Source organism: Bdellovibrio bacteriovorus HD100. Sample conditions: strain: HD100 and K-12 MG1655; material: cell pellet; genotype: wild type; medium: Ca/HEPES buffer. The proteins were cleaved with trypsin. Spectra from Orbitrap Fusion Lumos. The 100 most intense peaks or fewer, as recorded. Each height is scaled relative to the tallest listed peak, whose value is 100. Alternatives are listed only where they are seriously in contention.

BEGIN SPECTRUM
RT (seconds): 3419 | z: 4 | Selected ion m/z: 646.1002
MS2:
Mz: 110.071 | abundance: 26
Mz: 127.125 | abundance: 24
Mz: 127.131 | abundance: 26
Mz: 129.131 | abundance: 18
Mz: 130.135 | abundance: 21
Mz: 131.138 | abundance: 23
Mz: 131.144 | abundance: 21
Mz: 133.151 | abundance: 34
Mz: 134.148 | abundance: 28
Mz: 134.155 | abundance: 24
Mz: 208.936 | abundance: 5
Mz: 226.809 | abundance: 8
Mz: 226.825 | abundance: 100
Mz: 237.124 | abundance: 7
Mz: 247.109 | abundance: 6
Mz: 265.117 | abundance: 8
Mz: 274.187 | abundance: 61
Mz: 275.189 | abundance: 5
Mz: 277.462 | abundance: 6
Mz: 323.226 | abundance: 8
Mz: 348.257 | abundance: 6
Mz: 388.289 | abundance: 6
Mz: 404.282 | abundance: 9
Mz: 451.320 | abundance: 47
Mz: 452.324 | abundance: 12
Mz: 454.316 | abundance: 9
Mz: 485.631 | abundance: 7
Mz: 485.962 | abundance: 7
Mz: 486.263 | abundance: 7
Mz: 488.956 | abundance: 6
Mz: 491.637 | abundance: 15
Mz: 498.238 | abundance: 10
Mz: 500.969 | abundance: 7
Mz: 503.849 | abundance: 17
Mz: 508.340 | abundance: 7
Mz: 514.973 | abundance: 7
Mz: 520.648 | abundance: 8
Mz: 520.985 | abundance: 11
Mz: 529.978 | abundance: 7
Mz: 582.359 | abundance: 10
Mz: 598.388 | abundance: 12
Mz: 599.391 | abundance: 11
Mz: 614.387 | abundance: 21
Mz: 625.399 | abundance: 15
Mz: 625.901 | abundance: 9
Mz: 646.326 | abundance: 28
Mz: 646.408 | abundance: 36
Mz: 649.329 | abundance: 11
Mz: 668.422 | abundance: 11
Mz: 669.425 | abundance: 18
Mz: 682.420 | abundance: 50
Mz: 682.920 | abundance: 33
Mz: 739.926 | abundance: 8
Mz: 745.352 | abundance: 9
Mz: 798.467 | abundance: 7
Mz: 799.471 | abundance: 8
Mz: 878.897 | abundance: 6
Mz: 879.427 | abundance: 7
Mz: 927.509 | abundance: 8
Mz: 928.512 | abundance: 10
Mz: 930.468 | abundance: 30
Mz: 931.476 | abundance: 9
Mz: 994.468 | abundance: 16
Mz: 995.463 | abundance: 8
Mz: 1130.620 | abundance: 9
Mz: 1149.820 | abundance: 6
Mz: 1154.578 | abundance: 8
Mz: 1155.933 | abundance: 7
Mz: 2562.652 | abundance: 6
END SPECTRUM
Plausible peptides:
- (tmtpro)-K(tmtpro)VAVWGNHSPTM(ox)YPDVR	0.99
Molecular formula: C104[13C]14H183N27[15N]4O31S | Calculated mass: 2580.3768 Da | Precursor mass error: -2.0 ppm | Intensity explained: 49% | Cleavages seen: 9 of 16 | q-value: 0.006 | Protein's organism: Bdellovibrio bacteriovorus
Fragment assignments:
- 110.071: imm(H)
- 127.125: reporter ion
- 127.131: reporter ion
- 129.131: reporter ion
- 130.135: reporter ion
- 131.138: reporter ion
- 131.144: reporter ion
- 133.151: reporter ion
- 134.148: reporter ion
- 134.155: reporter ion
- 274.187: y2+
- 275.189: y2+ isotope
- 454.316: b3++
- 486.263: y4+
- 500.969: b8+++
- 503.849: b4++
- 529.978: b9+++
- 625.399: b6++
- 625.901: b6++ isotope
- 649.329: y5+
- 682.420: b7++
- 682.920: b7++ isotope
- 930.468: y8-CH4SO+
- 931.476: y8-CH4SO+ isotope
- 994.468: y8+
- 995.463: y8+ isotope